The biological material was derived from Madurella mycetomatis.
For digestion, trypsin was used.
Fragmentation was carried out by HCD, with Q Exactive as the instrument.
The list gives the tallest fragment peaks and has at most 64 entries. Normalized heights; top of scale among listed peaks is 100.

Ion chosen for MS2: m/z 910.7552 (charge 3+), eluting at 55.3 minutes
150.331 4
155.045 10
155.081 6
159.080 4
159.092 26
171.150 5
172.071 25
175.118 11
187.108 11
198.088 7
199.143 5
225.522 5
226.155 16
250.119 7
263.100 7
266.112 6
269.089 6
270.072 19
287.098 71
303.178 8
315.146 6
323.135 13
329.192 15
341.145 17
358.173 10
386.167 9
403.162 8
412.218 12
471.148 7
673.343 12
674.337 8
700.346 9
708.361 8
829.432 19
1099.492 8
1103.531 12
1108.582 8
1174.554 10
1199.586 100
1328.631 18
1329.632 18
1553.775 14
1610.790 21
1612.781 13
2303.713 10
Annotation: b2-NH3 155.045, int(GP) 155.081, W immonium 159.092, b2 172.071, y1 175.118, int(PK) 226.155, int(FD) 263.100, b3-H2O 269.089, b3-NH3 270.072, b3 287.098, int(WQ) 315.146, y3 329.192, a4 358.173, b4 386.167, int(GPKE) 412.218, y6 673.343, y8 829.432, y12 1199.586, y13 1328.631, y13 M+1 1329.632, y15 1553.775, y16 1610.790
Potential peptides: {"GNDVFDSAWQGPKEPSGEGVC[Carbamidomethyl]ALGPR": 0.90}
Mods: carbamidomethylation on C21; Chemical formula: C117H176N34O40S; Monoisotopic mass: 2729.2504 Da; Mass error: -2.4 ppm; From protein: Xylosidase/arabinosidase (MMYC01_204022, A0A175W794); Protein positions: 142-167; Protein's organism: Madurella mycetomatis